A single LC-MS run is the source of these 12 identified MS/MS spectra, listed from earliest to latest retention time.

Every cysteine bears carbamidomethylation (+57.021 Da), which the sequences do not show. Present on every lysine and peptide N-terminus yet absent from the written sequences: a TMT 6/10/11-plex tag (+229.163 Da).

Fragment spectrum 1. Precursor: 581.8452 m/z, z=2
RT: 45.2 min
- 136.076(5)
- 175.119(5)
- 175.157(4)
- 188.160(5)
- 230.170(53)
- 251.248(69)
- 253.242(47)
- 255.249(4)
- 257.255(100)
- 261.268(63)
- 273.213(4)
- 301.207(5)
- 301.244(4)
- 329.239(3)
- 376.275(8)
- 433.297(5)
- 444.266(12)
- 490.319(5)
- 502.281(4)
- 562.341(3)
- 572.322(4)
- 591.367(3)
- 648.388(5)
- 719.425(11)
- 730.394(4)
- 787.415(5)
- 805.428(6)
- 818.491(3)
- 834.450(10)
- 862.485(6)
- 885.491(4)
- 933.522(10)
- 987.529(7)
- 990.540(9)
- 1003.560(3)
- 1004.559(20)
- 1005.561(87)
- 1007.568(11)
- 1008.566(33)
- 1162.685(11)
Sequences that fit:
- ASNVEGK, very likely, 90%
Peaks accounted for: 230.170 tag ion, 1162.685 precursor, 376.275 y1, 862.485 y6, 433.297 y2, 787.415 b6, 301.207 b1, 730.394 b5, 273.213 a1, 502.281 b3, 562.341 y3

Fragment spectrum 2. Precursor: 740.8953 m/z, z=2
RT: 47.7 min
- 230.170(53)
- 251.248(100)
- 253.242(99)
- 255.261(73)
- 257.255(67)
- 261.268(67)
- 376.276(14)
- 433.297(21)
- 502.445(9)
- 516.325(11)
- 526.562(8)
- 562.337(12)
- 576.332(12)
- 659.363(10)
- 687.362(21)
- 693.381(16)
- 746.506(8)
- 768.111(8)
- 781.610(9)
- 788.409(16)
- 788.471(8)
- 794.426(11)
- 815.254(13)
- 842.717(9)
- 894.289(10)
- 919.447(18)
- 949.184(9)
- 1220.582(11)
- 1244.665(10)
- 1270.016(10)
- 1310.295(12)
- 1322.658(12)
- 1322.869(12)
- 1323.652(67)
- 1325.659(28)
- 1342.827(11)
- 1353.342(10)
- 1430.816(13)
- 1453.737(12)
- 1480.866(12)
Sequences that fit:
- SQNQTMEGK, very likely, 90%
Peaks accounted for: 230.170 tag ion, 433.297 y2, 687.362 b4, 919.447 b6, 693.381 y4, 788.409 b5, 376.276 y1, 562.337 y3, 794.426 y5, 659.363 a4

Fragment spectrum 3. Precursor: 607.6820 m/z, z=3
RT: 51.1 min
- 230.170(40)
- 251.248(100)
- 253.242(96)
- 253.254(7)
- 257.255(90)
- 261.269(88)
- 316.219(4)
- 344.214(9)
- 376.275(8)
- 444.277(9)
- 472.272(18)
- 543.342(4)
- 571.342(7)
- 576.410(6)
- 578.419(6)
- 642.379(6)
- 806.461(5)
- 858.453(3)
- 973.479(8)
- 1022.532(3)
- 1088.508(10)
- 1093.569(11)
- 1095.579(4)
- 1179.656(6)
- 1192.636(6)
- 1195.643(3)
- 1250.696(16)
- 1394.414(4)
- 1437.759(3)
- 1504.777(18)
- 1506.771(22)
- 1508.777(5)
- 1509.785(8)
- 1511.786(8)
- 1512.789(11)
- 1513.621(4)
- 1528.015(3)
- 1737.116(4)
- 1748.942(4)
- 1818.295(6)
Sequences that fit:
- NQVATDDDKK, near certain, 99%
Peaks accounted for: 230.170 tag ion, 472.272 b2, 1250.696 y7, 1088.508 b8, 344.214 b1, 444.277 a2, 376.275 y1, 973.479 b7, 571.342 b3, 1179.656 y6, 642.379 b4, 316.219 a1, 543.342 a3, 858.453 b6

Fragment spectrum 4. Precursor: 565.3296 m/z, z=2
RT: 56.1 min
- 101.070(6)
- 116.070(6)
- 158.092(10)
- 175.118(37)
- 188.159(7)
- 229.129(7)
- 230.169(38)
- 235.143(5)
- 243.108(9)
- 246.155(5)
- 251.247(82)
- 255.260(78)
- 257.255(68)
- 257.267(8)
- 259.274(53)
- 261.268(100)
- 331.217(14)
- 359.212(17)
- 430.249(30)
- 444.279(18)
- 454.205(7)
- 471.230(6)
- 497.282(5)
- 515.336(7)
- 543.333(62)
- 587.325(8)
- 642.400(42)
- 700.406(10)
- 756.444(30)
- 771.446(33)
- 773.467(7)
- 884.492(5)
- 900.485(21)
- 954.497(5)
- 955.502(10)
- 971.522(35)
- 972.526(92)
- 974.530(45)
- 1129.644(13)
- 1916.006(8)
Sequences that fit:
- EALVNQAR, near certain, 99%
Peaks accounted for: 543.333 b3, 642.400 b4, 230.169 tag ion, 175.118 y1, 771.446 y7, 430.249 b2, 756.444 b5, 359.212 b1, 331.217 a1, 1129.644 precursor, 158.092 y1-NH3, 700.406 y6, 587.325 y5, 515.336 a3, 229.129 y2-NH3, 471.230 y4-NH3, 101.070 immonium Q, 246.155 y2

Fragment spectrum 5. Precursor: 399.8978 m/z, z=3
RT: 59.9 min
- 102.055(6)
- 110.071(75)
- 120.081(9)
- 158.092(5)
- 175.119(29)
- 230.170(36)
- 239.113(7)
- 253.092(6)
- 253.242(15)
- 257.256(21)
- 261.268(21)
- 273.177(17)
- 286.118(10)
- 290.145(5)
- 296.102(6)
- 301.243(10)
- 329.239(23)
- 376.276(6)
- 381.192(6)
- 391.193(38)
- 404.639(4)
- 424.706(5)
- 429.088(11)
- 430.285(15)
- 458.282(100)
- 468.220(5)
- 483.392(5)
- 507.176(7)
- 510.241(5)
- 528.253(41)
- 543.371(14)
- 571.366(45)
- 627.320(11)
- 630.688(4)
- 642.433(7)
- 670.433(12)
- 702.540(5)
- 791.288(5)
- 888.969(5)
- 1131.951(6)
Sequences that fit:
- VELVHTDR, near certain, 99%
Peaks accounted for: 458.282 b2, 110.071 immonium H, 571.366 b3, 528.253 y4, 391.193 y3, 230.170 tag ion, 175.119 y1, 329.239 b1, 430.285 a2, 543.371 a3, 670.433 b4, 627.320 y5, 301.243 a1, 239.113 internal-HT, 102.055 immonium E, 158.092 y1-NH3, 510.241 y4-H2O, 290.145 y2

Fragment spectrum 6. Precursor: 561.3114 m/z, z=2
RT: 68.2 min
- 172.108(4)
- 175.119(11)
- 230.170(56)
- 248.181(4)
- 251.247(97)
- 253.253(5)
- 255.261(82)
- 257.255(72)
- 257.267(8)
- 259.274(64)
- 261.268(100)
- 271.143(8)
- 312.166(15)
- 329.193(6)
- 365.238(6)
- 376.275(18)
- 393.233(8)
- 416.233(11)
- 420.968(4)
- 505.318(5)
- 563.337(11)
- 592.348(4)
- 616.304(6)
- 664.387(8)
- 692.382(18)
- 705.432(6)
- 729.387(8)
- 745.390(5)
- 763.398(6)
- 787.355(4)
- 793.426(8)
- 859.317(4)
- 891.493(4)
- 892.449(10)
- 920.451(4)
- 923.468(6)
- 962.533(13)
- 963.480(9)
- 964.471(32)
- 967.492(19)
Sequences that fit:
- YIGETPGR, very likely, 90%
Peaks accounted for: 230.170 tag ion, 692.382 b4, 312.166 y3-NH3, 175.119 y1, 563.337 b3, 271.143 y5-H2O 2+, 793.426 b5, 729.387 y7, 393.233 b1, 664.387 a4, 329.193 y3, 365.238 a1, 616.304 y6

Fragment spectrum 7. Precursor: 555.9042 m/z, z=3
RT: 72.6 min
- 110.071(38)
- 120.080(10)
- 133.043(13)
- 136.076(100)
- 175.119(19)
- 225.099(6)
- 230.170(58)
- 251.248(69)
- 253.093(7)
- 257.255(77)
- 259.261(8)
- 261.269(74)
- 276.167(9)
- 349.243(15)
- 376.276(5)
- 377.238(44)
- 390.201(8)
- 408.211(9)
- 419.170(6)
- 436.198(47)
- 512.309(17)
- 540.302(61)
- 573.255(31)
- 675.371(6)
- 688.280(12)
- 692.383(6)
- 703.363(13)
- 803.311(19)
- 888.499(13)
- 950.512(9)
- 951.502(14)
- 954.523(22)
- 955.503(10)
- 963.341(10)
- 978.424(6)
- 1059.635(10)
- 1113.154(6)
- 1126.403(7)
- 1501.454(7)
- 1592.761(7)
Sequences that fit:
- FYYCDDHCTR, near certain, 99%
Peaks accounted for: 136.076 immonium Y, 540.302 b2, 230.170 tag ion, 436.198 y3, 377.238 b1, 110.071 immonium H, 573.255 y4, 803.311 y6, 175.119 y1, 512.309 a2, 349.243 a1, 133.043 immonium C(cam), 703.363 b3, 688.280 y5, 963.341 y7, 120.080 immonium F, 276.167 y2, 1126.403 y8, 253.093 internal-DH, 225.099 internal-DH-CO, 419.170 y3-NH3, 978.424 b5, 675.371 a3

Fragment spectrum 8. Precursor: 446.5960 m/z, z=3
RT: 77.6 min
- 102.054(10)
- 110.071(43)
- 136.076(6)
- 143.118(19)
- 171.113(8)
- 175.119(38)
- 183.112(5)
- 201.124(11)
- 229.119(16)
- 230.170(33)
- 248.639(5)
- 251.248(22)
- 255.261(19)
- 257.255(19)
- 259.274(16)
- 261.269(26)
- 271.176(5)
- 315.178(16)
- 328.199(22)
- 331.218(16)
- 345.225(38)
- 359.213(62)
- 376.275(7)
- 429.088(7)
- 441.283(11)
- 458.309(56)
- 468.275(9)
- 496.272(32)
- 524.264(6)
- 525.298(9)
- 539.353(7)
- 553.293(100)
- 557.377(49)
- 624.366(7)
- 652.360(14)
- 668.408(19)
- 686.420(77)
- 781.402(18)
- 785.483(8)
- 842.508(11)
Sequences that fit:
- EHGVEVIGIR, near certain, 99%
Peaks accounted for: 553.293 b3, 686.420 y6, 359.213 b1, 458.309 y4, 557.377 y5, 110.071 immonium H, 345.225 y3, 175.119 y1, 230.170 tag ion, 496.272 b2, 328.199 y3-NH3, 143.118 internal-IG-CO, 668.408 y6-H2O, 781.402 b5, 229.119 internal-VE, 331.218 a1, 652.360 b4, 842.508 y8, 441.283 y4-NH3, 201.124 internal-VE-CO, 102.054 immonium E, 468.275 a2, 525.298 a3, 171.113 internal-IG, 785.483 y7, 624.366 a4, 248.639 b2 2+, 271.176 y2-NH3

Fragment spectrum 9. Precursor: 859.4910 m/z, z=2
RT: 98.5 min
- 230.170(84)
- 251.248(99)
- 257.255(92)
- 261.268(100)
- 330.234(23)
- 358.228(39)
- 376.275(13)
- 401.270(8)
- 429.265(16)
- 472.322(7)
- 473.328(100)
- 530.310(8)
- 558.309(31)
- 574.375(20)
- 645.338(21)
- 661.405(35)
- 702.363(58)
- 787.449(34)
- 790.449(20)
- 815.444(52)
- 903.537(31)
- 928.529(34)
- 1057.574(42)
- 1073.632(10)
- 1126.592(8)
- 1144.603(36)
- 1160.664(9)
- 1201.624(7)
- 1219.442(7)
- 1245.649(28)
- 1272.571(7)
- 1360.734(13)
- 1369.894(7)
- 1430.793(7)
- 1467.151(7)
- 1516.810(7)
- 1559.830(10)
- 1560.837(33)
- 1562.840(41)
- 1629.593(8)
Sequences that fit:
- QAESGILESTPK, near certain, 99%
Peaks accounted for: 473.328 y2, 230.170 tag ion, 702.363 b5, 815.444 b6, 1057.574 b8, 358.228 b1, 1144.603 b9, 661.405 y4, 928.529 b7, 787.449 a6, 558.309 b3, 903.537 y6, 1245.649 b10, 330.234 a1, 645.338 b4, 574.375 y3, 790.449 y5, 429.265 b2, 376.275 y1, 1073.632 y8, 1160.664 y9, 401.270 a2, 1126.592 b9-H2O, 530.310 a3

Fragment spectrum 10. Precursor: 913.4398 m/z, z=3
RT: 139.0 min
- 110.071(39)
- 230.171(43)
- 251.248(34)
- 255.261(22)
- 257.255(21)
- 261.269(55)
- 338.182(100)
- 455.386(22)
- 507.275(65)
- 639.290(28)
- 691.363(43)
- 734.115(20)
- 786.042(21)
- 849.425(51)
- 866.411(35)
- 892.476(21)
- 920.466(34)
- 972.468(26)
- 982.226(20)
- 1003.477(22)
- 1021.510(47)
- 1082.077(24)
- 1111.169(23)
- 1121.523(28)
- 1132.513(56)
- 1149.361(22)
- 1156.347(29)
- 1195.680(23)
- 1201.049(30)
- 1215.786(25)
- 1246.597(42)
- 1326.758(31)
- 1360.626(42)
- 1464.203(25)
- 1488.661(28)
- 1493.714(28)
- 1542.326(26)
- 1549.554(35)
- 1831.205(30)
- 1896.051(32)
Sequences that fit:
- YNPSTGATTQQDLEHNLWDYR, near certain, 99%
Peaks accounted for: 338.182 y2, 507.275 b2, 1132.513 y8, 849.425 b6, 1021.510 b8, 230.171 tag ion, 691.363 b4, 1360.626 y10, 110.071 immonium H, 866.411 y6, 920.466 b7, 1201.049 b19 2+, 639.290 y4, 1493.714 b12, 1488.661 y11, 1003.477 y7, 892.476 a7

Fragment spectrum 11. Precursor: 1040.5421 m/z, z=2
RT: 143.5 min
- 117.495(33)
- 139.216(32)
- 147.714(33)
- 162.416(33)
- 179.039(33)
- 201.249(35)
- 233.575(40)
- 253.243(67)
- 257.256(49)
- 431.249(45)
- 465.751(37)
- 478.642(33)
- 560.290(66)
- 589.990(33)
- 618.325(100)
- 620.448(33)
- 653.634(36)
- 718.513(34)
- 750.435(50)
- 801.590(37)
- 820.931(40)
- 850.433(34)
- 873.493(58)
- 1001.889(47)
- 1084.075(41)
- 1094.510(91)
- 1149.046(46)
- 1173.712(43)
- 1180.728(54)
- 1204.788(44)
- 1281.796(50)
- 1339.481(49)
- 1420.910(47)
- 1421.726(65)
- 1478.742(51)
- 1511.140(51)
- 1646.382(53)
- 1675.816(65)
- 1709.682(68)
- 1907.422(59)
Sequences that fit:
- NSEVTLIPTYDNDTLR, very likely, 90%
Peaks accounted for: 618.325 y5, 1094.510 y9, 560.290 b3, 1421.726 y12, 873.493 b6, 431.249 b2

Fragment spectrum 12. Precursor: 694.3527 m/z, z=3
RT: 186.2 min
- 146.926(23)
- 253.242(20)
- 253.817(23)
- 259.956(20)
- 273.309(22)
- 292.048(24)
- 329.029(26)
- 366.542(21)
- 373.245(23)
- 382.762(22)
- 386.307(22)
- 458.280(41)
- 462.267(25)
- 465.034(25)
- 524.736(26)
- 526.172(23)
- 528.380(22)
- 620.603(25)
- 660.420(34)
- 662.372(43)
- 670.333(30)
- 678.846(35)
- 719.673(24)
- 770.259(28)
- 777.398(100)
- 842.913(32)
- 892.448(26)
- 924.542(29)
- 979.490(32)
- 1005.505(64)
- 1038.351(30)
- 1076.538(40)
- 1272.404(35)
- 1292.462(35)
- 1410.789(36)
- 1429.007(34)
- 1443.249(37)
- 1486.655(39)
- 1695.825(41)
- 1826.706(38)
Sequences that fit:
- LDFGDIDPSGEMIVSTR, very likely, 90%
Peaks accounted for: 777.398 b5, 1005.505 b7, 662.372 b4, 458.280 b2, 1076.538 y10, 979.490 y9, 892.448 y8, 462.267 y4

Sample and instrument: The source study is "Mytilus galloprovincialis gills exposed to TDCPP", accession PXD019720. The sample was obtained from Mytilus galloprovincialis. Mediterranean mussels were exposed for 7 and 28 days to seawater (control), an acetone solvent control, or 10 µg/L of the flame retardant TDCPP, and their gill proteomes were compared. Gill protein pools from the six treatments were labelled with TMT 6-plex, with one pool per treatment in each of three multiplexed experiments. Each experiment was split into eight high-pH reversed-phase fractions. Sample details: run type: fraction series; material: gills; mixed conditions: control, solvent control (acetone) and TDCPP 10 µg/L at 7 and 28 days; extract: high pH reversed-phase peptide fraction; fraction: fraction 3. The peptides result from digestion with trypsin. Acquisition was done on LTQ Orbitrap Elite.